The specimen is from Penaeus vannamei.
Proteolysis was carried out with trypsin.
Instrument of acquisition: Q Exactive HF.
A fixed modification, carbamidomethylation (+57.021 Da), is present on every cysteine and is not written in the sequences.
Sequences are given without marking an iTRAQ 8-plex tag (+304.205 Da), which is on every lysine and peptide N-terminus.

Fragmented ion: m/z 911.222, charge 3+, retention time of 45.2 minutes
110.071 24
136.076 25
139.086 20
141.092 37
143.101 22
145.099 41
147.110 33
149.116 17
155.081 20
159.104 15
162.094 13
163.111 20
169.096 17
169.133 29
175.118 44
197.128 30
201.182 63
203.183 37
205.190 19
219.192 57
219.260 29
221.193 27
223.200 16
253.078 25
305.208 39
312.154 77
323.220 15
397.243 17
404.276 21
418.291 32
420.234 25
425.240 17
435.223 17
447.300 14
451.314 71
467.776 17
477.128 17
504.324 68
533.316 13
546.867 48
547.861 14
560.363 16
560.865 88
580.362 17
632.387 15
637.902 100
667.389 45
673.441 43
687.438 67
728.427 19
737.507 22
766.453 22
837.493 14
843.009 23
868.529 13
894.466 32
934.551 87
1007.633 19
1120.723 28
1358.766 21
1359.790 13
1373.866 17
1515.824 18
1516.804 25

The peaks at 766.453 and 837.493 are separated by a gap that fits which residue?
A residue mass of 71.037, that of alanine (A), matches the observed gap of 71.040.

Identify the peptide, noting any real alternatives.
KGVNLPGVPVDLPAVSEK
Assignment confidence: near certain
Other possibilities: -

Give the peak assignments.
312.15 int(PVD); 425.24 int(PVDL); 447.30 b3 2+; 451.31 y1; 467.78 y6 2+; 504.32 b4 2+; 560.87 b5 2+; 580.36 y2; 637.90 b7 2+; 667.39 y3; 687.44 b8 2+; 737.51 b1; 766.45 y4; 837.49 y5; 843.01 b11 2+; 934.55 y6; 1007.63 b4; 1120.72 b5; 1358.77 y10; 1373.87 b8

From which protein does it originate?
Pyruvate kinase (B6RHH5), residues 198 to 215 (shared; other genes: 4).

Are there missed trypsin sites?
1, located after K1.

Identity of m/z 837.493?
The ion y5 gives the peak at m/z 837.493; it corresponds to the last 5 residues (AVSEK), charge 1+.

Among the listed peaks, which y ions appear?
y1, y2, y3, y4, y5, y6 and y10.